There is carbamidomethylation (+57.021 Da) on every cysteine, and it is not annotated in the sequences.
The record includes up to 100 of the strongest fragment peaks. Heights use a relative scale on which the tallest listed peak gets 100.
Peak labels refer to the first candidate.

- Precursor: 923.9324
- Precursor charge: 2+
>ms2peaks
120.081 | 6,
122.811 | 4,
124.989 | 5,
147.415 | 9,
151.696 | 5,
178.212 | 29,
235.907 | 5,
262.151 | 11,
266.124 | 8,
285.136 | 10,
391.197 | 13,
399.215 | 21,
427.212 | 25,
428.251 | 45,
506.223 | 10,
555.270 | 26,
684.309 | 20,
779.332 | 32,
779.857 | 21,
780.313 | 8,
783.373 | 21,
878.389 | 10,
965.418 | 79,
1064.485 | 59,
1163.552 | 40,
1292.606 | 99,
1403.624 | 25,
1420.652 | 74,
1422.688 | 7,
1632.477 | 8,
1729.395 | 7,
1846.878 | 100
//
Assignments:
y(2)	262.151
y(3)	391.197
y(4)	506.223
y(8)	878.389
y(9)	965.418
y(10)	1064.485
y(11)	1163.552
y(12)	1292.606
y(13)	1420.652
b(4)	427.212
b(5)	555.270
b(6)	684.309
b(7)	783.373
y(13)-NH3	1403.624
a(4)	399.215
int. HQ	266.124
int. FH	285.136
F immonium	120.081
Suggested sequence: AAFHQEVVSVGTDDESR (high)
Chemical formula: C77H119N23O30; Calculated monoisotopic mass: 1845.8493 Da; Share of listed intensity explained: 66%; Cleavages seen: 9 of 16; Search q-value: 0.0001; Species: Trichoplusia ni; Observed mass: 1845.850 Da; Residues whose order the peaks leave open: A1-H4, V10-D13, S16-R17

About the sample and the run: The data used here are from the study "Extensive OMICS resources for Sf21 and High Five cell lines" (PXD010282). The study's record names Spodoptera frugiperda and Trichoplusia ni. Experimental condition: strain: High Five; material: cells; extract: tryptic peptides, high pH reversed-phase prefractionated; method: MaxQuant Andromeda peak list, HCD FTMS. Protease: trypsin. Fragment peaks have been charge-reduced to 1+ wherever their charge could be determined.